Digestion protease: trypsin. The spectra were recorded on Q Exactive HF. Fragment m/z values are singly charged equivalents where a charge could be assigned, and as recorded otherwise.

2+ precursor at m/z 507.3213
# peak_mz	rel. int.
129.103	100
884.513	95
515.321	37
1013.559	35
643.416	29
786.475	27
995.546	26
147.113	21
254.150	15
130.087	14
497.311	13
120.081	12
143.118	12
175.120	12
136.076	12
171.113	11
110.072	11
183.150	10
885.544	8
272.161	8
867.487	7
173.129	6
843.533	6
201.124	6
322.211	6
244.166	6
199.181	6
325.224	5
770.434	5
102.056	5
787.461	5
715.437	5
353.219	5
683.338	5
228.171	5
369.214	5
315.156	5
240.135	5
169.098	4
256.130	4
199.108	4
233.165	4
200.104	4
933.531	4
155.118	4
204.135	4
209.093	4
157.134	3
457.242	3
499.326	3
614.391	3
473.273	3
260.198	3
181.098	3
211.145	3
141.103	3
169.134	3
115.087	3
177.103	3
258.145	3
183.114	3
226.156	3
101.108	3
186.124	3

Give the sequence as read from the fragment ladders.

Precursor record: m/z 507.3213 | charge 2+ | neutral mass 1012.628 Da.

Reading the y ions from the C-terminus, with water plus a proton (19.018) as the start:
y1 147.113: +128.095 = K
y2 260.198: +113.085 = L/I
y 515.321: +255.123 = a gap that this step does not resolve
y 614.391: +99.070 = V
y 715.437: +101.046 = T
y 786.475: +71.038 = A
y 885.544: +99.069 = V
How far from the last y ion to MH+? 128.09 = K

b series read N-terminus first; origin at a proton (1.007):
b2 228.171: +227.164 = a gap, perhaps K + V
b 499.326: +271.155 = a gap that this step does not resolve

Reading, N- to C-terminus: KVATV<gap 255.123>LK (unresolved stretches are given as masses). Mass does not tell L from I, so L stands for either.

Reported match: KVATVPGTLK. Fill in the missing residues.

255.123 = PGT (calculated 255.122)
The whole peptide comes to 1012.628 Da, against 1012.628 measured.

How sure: 99%
Fragment assignments:
  101.108 a1+
  129.103 y1-H2O+
  130.087 y1-NH3+
  147.113 y1+
  211.145 b2-NH3+
  228.171 b2+
  254.150 int VPG
  256.130 int PGT
  260.198 y2+
  272.161 int VAT
  369.214 b8-NH3++
  497.311 y5-H2O+
  499.326 b5+
  515.321 y5+
  614.391 y6+
  715.437 y7+
  786.475 y8+
  885.544 y9+